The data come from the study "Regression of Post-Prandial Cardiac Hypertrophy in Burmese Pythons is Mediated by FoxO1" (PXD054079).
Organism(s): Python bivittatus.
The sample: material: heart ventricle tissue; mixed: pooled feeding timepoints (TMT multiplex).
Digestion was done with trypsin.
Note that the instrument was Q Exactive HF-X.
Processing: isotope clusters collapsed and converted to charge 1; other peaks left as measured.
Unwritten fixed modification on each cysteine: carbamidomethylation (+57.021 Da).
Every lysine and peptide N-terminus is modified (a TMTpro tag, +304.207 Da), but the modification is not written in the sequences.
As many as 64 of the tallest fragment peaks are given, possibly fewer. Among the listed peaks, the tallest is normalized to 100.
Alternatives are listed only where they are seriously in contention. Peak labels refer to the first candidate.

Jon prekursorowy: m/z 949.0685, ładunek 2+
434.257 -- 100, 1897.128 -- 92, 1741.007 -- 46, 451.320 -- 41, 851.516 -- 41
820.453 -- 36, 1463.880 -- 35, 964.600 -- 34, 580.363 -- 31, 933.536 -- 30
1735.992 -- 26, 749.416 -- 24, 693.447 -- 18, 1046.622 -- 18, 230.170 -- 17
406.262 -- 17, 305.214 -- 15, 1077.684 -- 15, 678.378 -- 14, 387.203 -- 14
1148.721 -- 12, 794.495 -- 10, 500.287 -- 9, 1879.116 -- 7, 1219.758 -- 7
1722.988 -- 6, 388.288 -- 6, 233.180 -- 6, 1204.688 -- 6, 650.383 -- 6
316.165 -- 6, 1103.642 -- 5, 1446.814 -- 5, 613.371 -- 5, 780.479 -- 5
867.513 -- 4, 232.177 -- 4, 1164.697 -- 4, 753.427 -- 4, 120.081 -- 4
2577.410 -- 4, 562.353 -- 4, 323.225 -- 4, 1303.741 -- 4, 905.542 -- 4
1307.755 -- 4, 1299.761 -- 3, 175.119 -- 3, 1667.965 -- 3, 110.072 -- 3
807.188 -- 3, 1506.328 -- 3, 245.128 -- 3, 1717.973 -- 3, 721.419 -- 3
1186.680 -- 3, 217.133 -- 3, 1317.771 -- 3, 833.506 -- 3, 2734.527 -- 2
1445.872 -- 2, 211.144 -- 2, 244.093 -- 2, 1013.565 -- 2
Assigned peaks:
451.320: y1+ +K
580.363: y2+ +E
693.447: y3+ +L
794.495: y4+ +T
851.516: y5+ +G
964.600: y6+ +L
1077.684: y7+ +I
1148.721: y8+ +A
1219.758: y9+ +A
1463.880: y11+ +PF
434.257: b1+ +E
678.378: b3+ +PF
749.416: b4+ +A
820.453: b5+ +A
933.536: b6+ +I
1046.622: b7+ +L
1103.642: b8+ +G
1204.688: b9+ +T
1317.771: b10+ +L
1446.814: b11+ +E
562.353: y2-H2O+
833.506: y5-H2O+
1445.872: y11-H2O+
1186.680: b9-H2O+
1299.761: b10-H2O+
406.262: a1+
650.383: a3+
721.419: a4+
905.542: a6+
1897.128: prec+
217.133: internal PF-CO
245.128: internal PF
316.165: internal PFA
387.203: internal PFAA
500.287: internal PFAAI
613.371: internal PFAAIL
120.081: imm F
305.214: intact tag
Potential peptides: {"EPFAAILGTLEK": "very high"}
Modifications: only the fixed ones
Molecular formula: C76[13C]14H147N15[15N]4O24
Calculated monoisotopic mass: 1896.1217 Da
Explained intensity: 79%
Bond coverage: 10 of 11
Taxon: Python bivittatus